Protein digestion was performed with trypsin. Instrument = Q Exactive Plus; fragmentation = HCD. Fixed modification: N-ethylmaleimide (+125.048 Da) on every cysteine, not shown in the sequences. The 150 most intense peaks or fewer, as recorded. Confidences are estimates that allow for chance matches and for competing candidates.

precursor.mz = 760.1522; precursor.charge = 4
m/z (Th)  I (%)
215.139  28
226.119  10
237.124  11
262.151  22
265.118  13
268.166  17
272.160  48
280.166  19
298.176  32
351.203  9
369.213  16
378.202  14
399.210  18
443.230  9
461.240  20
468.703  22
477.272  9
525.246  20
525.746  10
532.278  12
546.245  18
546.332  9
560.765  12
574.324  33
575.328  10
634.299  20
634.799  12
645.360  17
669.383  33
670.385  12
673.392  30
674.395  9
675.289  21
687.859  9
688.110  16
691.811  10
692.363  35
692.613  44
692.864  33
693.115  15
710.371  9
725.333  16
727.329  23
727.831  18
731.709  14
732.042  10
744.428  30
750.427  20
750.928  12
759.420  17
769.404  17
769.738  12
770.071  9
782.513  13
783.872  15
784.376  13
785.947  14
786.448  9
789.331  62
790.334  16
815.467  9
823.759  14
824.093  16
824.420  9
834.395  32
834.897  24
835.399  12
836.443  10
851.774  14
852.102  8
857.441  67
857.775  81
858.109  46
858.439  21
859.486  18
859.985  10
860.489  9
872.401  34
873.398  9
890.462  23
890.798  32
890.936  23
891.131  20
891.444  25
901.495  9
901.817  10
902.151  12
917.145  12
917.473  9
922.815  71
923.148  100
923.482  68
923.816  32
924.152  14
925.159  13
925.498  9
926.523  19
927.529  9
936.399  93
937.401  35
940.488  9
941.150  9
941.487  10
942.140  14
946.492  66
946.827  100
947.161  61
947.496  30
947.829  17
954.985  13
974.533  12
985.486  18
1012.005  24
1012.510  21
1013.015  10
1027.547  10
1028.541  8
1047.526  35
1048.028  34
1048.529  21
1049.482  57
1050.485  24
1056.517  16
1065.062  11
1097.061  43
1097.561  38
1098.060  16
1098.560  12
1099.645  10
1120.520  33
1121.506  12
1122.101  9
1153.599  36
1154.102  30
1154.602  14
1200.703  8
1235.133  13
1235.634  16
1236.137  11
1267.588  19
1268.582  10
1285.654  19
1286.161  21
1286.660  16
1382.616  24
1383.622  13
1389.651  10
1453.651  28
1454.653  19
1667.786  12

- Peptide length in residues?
  Peptide length = 27 residues.

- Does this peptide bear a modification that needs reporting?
  Yes, report oxidation on M24.

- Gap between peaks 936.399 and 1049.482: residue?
  The spacing comes out at 113.083. That corresponds to leucine or isoleucine (L/I), residue mass 113.084.

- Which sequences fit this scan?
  {"SIAPVTYLVANKLTIADFALFNEM[Oxidation]HSR": "firm"}

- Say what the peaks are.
  946.827 y25+++ isotope, 923.148 y24+++ isotope, 936.399 y7+, 857.775 y22+++ isotope, 922.815 y24+++, 923.482 y24+++ 2nd isotope, 857.441 y22+++, 946.492 y25+++, 789.331 y6+, 947.161 y25+++ 2nd isotope, 1049.482 y8+, 272.160 b3+, 858.109 y22+++ 2nd isotope, 692.613 y24++++ isotope, 1097.061 y19++, 1097.561 y19++ isotope, 1153.599 y20++, 937.401 y7+ isotope, 692.363 y24++++, 1047.526 y18++, 872.401 y7-CH4SO+, 1048.028 y18++ isotope, 692.864 y24++++ 2nd isotope, 574.324 int PVTYL, 1120.520 y9+, 923.816 y24+++ 3rd isotope, 834.395 y14++, 890.798 y23+++ isotope, 298.176 int PVT, 947.496 y25+++ 3rd isotope, 673.392 int PVTYLV, 1154.102 y20++ isotope, 1453.651 y12+, 215.139 int LT, 891.444 y15++ isotope, 834.897 y14++ isotope, 1050.485 y8+ isotope, 1382.616 y11+, 1012.005 y17++, 890.936 y15++, 890.462 y23+++, 727.329 y12++, 262.151 y2+, 468.703 y7++, 675.289 y5+, 1048.529 y18++ 2nd isotope, 1286.161 y22++ isotope, 1012.510 y17++ isotope, 858.439 y22+++ 3rd isotope, 634.299 y10++, 525.246 y8++, 461.240 int PVTY, 891.131 y23+++ 2nd isotope, 280.166 int PVT-H2O, 1285.654 y22++, 1267.588 y10+, 1454.653 y12+ isotope, 727.831 y12++ isotope, 399.210 y3+, 985.486 y8-CH4SO+, 546.245 y4+, 769.404 y20+++, 268.166 int APV, 1286.660 y22++ 2nd isotope, 725.333 y6-CH4SO+, 1235.634 y21++ isotope, 1098.060 y19++ 2nd isotope, 369.213 b4+, 824.093 y21+++ isotope, 790.334 y6+ isotope, 1056.517 y9-CH4SO+, 693.115 y24++++ 3rd isotope, 783.872 y13++, 823.759 y21+++, 1154.602 y20++ 2nd isotope, 378.202 int TYL, 731.709 y19+++, 1235.133 y21++, 265.118 int TY, 1383.622 y11+ isotope, 954.985 y16++, 784.376 y13++ isotope, 835.399 y14++ 2nd isotope, 634.799 y10++ isotope, 769.738 y20+++ isotope, 560.765 y9++, 1098.560 y19++ 3rd isotope, 1667.786 y14+, 237.124 int TY-CO, 1065.062 y19-CH4SO++, 1236.137 y21++ 2nd isotope, 1013.015 y17++ 2nd isotope, 732.042 y19+++ isotope, 575.328 int PVTYL isotope, 1268.582 y10+ isotope, 525.746 y8++ isotope, 691.811 y11++, 1389.651 y12-CH4SO+, 873.398 y7-CH4SO+ isotope, 674.395 int PVTYLV isotope, 477.272 int VTYL, 824.420 y21+++ 2nd isotope, 770.071 y20+++ 2nd isotope, 351.203 b4-H2O+